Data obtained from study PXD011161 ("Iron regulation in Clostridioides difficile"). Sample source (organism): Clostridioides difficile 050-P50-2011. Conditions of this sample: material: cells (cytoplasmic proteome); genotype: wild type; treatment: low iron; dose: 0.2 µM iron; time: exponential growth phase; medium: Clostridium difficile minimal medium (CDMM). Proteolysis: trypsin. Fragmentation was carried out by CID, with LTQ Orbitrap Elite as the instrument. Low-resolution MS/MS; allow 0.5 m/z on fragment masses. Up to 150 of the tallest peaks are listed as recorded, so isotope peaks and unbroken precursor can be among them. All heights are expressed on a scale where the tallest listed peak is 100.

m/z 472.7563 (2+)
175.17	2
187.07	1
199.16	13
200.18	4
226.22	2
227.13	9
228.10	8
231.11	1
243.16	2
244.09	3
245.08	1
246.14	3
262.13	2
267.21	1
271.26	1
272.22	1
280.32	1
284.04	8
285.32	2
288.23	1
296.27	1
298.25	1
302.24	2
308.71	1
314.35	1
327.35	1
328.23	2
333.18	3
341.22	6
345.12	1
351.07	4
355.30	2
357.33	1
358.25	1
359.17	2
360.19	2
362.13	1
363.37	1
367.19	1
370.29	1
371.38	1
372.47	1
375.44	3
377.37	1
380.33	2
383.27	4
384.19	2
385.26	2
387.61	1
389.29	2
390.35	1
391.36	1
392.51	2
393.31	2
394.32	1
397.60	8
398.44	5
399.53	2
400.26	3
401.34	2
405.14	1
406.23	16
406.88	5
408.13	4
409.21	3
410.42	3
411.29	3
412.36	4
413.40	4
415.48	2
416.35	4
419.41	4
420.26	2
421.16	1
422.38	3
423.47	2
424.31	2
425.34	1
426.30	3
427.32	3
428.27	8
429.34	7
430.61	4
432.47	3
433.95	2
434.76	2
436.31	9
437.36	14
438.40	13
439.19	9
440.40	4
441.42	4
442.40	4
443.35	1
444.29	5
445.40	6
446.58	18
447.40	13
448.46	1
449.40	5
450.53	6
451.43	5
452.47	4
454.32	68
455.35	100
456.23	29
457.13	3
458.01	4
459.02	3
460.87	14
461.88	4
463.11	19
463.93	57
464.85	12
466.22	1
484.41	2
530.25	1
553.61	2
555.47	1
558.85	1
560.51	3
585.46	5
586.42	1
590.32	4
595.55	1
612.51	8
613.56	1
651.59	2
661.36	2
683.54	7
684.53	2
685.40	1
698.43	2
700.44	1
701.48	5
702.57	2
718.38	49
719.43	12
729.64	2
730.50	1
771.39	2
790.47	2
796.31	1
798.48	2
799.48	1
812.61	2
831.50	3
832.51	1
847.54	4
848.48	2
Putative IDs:
* LIKEQAQD (99%)
Mods: none
Calculated monoisotopic mass: 943.4975 Da
Intensity explained: 23%
Bond coverage: 7 of 7
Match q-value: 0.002
Protein: Glutamate 2,3-aminomutase (eam, Q185C5)
Observed mass: 943.498 Da
Order not shown by the fragments: none
Interpreted peaks:
parent-H2O++ 463.93
y6 718.38
b7++ 406.23
a2 199.16
y6 13C 719.43
b2 227.13
b5 612.51
b6 683.54
y5 590.32
y3 333.18
y7 831.50
y2 262.13
b6 13C 684.53
b3 355.30
b4 484.41
b5 13C 613.56
y7 13C 832.51